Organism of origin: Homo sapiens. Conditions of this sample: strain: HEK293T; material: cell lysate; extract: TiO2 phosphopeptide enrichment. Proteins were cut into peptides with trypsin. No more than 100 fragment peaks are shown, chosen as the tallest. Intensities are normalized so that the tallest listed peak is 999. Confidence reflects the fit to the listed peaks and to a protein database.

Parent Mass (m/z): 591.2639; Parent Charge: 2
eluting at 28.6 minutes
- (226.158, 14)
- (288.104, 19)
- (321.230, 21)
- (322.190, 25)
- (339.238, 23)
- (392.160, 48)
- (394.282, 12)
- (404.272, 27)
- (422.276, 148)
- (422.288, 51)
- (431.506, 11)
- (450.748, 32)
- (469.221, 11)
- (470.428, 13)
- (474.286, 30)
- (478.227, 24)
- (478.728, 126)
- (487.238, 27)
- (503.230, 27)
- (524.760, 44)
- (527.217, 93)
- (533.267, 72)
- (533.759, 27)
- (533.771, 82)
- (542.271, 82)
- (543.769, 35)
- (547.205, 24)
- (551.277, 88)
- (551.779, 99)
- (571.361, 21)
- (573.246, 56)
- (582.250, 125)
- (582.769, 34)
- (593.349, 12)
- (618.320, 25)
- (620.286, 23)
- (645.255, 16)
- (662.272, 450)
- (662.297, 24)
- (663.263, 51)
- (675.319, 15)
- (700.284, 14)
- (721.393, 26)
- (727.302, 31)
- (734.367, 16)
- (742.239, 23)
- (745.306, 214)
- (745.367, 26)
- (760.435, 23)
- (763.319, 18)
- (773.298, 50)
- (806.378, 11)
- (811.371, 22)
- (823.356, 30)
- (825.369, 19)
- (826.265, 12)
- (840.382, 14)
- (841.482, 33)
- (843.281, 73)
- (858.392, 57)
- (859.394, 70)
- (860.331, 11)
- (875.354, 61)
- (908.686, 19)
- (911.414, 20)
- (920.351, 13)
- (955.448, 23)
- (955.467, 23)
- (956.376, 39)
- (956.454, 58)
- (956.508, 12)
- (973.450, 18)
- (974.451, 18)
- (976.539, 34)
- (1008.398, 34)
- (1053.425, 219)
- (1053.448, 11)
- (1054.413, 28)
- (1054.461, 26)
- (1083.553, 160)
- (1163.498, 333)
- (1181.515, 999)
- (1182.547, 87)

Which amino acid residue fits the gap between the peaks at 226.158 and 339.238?
That is a gap of 113.080, so it matches leucine or isoleucine (L/I) (residue mass 113.084).

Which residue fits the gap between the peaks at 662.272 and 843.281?
The gap is 181.009, which matches threonine (T) with phosphorylation, residue mass 181.014.

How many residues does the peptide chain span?
Residue count: 8.

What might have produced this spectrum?
KPLT[Phospho]PY[Phospho]FR (confidence 0.99)

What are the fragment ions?
322.190 y2; 662.272 y4; 843.281 y5; 956.376 y6; 1053.425 y7; 527.217 y7^2; 226.158 b2; 339.238 b3; 860.331 b6; 547.205 y3-18; 645.255 y4-17; 745.306 y5-98; 826.265 y5-17; 858.392 y6-98; 955.448 y7-98; 478.227 y7-98^2; 321.230 b3-18; 422.276 b4-98; 503.230 b4-17; 542.271 precursor-98^2; 582.250 precursor-18^2; 1181.515 precursor; 392.160 int PLT[Phospho]

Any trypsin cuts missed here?
No, none.

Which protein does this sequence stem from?
Nucleolar transcription factor 1 (UBTF, P17480), residues 114 to 121.